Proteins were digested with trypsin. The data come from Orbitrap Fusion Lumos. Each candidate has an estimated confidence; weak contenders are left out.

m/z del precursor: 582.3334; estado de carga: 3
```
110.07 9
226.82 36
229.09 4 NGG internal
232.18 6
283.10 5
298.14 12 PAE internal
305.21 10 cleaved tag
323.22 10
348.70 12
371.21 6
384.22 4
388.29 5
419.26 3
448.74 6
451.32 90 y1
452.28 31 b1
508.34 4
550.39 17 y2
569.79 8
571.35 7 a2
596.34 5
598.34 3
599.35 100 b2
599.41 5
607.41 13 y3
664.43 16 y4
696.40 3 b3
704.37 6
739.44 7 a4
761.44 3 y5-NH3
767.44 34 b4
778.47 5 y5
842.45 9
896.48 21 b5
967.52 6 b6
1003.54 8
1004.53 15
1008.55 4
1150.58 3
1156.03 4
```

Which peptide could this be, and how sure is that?
(tmtpro)-FFPAEANGGVK(tmtpro) (0.99)

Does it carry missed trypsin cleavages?
No, none.